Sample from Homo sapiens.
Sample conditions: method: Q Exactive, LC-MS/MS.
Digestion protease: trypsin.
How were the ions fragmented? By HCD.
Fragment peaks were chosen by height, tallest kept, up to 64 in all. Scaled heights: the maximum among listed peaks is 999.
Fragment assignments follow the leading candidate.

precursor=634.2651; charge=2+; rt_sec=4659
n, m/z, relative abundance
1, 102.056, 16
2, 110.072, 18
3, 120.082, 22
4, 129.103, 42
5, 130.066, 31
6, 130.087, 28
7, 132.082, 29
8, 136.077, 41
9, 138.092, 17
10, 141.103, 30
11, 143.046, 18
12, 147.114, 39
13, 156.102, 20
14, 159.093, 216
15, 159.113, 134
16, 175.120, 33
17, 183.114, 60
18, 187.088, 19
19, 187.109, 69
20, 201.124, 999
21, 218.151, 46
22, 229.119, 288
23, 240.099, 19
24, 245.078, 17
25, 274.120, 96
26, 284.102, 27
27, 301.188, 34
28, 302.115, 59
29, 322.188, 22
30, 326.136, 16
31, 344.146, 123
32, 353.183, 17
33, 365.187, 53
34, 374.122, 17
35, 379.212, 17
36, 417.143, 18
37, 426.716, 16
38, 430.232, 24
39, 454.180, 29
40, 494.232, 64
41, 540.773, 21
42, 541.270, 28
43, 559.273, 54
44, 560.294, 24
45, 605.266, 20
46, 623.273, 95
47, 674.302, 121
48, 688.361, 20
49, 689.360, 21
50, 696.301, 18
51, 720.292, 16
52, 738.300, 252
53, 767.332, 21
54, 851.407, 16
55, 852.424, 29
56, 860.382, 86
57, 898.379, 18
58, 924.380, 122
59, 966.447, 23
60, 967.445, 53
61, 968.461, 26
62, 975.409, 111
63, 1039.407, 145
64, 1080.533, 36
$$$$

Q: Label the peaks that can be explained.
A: y1 +K = 147.11, y2 +A = 218.15, y3 +M[+15.9949] = 365.19, y4 +E = 494.23, y5 +E = 623.27, y6 +D = 738.30, y7 +W = 924.38, y8 +D = 1039.41, b2 +DL = 229.12, b3 +D = 344.15, y1-H2O = 129.10, y1-NH3 = 130.09, y3-CH4SO = 301.19, y4-CH4SO = 430.23, y5-CH4SO = 559.27, y5-H2O = 605.27, y6-CH4SO = 674.30, y6-H2O = 720.29, y7-CH4SO = 860.38, y7-NH3++ = 454.18, y8-CH4SO = 975.41, b3-H2O = 326.14, a2 = 201.12, int DE = 245.08, int DW-CO = 274.12, int DW = 302.12, int DEE = 374.12, int DWD = 417.14, imm. E = 102.06, imm. W = 159.09

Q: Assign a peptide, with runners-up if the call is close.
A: {"DLDWDEEM[+15.9949]AK": 0.99}

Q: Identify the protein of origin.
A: Acyl-CoA synthetase short-chain family member 3, mitochondrial (ACSS3, Q9H6R3), residues 270 to 279.

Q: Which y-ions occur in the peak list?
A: y1, y2, y3, y4, y5, y6, y7 and y8.

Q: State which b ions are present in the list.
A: b2 and b3.